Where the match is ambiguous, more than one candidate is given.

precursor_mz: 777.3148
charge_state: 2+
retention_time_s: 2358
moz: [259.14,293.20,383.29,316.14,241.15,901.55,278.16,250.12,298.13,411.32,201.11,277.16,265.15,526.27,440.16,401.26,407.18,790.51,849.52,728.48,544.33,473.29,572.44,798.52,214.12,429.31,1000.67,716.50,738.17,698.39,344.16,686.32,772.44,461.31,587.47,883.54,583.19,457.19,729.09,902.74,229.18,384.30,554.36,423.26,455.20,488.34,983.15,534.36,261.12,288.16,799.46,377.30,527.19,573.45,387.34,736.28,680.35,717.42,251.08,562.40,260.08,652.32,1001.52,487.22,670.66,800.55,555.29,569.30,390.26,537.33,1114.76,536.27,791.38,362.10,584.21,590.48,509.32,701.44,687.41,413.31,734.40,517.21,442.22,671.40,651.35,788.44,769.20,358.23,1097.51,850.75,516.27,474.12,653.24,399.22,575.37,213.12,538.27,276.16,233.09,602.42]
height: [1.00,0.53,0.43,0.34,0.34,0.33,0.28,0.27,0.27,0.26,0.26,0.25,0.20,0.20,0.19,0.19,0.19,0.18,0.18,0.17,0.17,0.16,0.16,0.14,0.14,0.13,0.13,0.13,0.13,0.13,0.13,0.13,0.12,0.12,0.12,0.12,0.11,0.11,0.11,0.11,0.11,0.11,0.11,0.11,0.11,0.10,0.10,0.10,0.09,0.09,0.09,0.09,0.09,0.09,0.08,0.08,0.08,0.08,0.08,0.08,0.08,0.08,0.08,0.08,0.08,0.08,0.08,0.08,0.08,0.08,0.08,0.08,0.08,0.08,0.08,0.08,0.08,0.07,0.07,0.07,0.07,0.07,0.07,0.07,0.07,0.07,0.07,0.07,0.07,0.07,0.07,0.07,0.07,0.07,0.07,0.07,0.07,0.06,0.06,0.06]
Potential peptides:
#1 EADVDGDGQINYEE (80%)
Measured neutral mass: 1552.615 Da
Peaks accounted for:
- 277.16: y_2
- 440.16: y_3
- 554.36: y_4
- 201.11: b_2
- 316.14: b_3
- 259.14: y_2-H2O
- 536.27: y_4-H2O
- 537.33: y_4-NH3
- 298.13: b_3-H2O
- 569.30: b_6-H2O
- 1097.51: b_11-NH3
- 288.16: a_3

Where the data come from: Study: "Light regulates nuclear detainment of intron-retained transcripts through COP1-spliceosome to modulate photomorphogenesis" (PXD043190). The sample was prepared from Arabidopsis thaliana. Immunoprecipitation of tagged DCS proteins, on-bead Lys-C/trypsin digestion, StageTip cleanup; Easy-nLC 1200 with a 35 cm C18 column, 75 min gradient; Orbitrap Eclipse DDA with HCD fragmentation and ion-trap MS2. Recorded for this sample: genotype: DCS4 overexpression (Flag tag); treatment: immunoprecipitation bait DCS4 (Flag tag). enzyme=trypsin. Fragmentation was carried out by HCD. Low-resolution MS/MS; allow 0.5 m/z on fragment masses.